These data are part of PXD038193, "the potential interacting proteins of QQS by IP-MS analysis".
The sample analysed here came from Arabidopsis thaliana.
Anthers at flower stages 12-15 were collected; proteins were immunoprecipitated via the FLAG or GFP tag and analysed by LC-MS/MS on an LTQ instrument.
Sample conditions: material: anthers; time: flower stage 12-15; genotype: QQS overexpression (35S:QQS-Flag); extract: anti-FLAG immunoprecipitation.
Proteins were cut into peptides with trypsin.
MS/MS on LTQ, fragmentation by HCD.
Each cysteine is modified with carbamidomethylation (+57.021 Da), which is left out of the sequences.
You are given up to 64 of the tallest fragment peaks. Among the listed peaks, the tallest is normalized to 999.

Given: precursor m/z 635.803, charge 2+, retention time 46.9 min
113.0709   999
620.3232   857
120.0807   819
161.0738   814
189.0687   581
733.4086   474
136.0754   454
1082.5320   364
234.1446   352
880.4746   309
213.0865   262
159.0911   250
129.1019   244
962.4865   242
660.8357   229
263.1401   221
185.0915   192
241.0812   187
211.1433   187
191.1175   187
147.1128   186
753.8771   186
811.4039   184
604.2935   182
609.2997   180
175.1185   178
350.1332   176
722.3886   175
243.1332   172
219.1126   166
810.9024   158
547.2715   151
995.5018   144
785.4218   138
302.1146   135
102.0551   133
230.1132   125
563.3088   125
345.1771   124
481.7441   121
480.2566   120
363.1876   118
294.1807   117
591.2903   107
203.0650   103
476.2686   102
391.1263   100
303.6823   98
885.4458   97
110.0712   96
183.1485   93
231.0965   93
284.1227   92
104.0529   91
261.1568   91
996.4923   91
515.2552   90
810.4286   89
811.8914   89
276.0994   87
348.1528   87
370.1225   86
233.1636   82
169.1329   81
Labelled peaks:
ion	m/z
y1	147.1128
y2	234.1446
y3	363.1876
y4	476.2686
y5	563.3088
y6	620.3232
y7	733.4086
y8	880.4746
y9	995.5018
y10	1082.5320
b2	189.0687
b3	276.0994
b4	391.1263
y1-H2O	129.1019
y3-H2O	345.1771
a2	161.0738
internal SD	203.0650
internal FL-CO	233.1636
internal LE	243.1332
internal FL	261.1568
internal SDF	350.1332
imm. E	102.0551
imm. M	104.0529
imm. F	120.0807
Candidate peptides:
- GMSDFLGSLESK | 99%
Formula: C54H87N13O20S
Backbone bonds with an ion: 10 of 11
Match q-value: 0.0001
Observed mass: 1269.591 Da
Order taken from the database: G1-M2